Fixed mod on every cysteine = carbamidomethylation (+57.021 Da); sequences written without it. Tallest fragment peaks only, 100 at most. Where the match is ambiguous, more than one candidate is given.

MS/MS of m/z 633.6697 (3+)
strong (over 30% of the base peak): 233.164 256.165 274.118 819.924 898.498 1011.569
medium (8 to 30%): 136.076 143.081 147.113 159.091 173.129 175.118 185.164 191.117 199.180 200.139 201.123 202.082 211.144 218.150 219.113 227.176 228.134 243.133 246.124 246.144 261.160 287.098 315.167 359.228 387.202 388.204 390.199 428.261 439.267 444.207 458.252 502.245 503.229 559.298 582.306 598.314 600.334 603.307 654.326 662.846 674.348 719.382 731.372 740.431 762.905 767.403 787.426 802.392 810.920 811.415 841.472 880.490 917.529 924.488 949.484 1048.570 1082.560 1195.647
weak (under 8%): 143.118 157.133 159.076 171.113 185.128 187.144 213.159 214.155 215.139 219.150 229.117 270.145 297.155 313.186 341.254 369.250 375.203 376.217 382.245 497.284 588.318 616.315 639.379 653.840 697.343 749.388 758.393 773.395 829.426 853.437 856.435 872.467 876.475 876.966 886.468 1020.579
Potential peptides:
* FINSLQ(deam)LASHLANVGDAK, 0.99
Modifications: deamidation on Q6
Molecular formula: C84H135N23O27
Precursor error: -1.3 ppm
Share of listed intensity explained: 33%
Cleavages seen: 14 of 17
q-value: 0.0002
Precursor neutral mass: 1897.987 Da
Order taken from the database: A8-S9, N13-V14, G15-D16
Ion assignments: 147.113 [y1]; 200.139 [y2-18]; 201.123 [y2-17]; 218.150 [y2]; 233.164 [a2]; 261.160 [b2]; 315.167 [y3-18]; 375.203 [b3]; 390.199 [y4]; 444.207 [int NSLQ(deam)]; 603.307 [y6]; 653.840 [y13-18^2]; 654.326 [y13-17^2]; 662.846 [y13^2]; 674.348 [y7]; 719.382 [y14^2]; 762.905 [y15^2]; 787.426 [y8]; 810.920 [y16-18^2]; 811.415 [y16-17^2]; 819.924 [y16^2]; 876.475 [y17^2]; 924.488 [y9]; 1082.560 [y11]; 1195.647 [y12]

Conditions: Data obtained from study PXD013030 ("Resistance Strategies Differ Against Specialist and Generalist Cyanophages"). Protein digestion was performed with trypsin. Spectra were acquired by HCD fragmentation; the instrument was Q Exactive.